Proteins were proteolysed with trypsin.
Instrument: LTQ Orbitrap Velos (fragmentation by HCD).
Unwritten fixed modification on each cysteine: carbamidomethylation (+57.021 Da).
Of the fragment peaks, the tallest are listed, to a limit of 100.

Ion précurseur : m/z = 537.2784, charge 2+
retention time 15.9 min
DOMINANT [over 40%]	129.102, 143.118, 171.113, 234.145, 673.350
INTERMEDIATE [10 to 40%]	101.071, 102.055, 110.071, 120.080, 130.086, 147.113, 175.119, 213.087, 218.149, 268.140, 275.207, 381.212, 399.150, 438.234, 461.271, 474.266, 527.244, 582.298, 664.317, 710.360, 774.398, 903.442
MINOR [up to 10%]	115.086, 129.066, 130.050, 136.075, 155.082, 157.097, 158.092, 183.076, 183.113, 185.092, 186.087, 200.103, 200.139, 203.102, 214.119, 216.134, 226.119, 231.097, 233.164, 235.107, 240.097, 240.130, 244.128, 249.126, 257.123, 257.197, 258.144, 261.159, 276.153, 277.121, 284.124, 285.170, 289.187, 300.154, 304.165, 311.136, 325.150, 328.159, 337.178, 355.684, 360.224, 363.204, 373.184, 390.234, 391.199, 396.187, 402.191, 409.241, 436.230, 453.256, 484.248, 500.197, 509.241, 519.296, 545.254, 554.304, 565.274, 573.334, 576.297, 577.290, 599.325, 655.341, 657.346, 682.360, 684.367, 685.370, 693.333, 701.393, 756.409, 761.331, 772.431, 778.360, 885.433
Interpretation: GLETPDADKK 99%
Modifications: none
Mass error: +2.0 ppm
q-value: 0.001
Measured neutral mass: 1072.542 Da
Order not shown by the fragments: G1-L2
Peak annotations:
102.055	immonium E
129.102	y1-18
130.086	y1-17
143.118	a2
147.113	y1
171.113	b2
257.197	y2-18
275.207	y2
284.124	int. PDA
300.154	b3
337.178	y6^2
390.234	y3
399.150	int. PDAD
461.271	y4
527.244	int. PDADK
576.297	y5
655.341	y6-18
673.350	y6
774.398	y7
885.433	y8-18
903.442	y8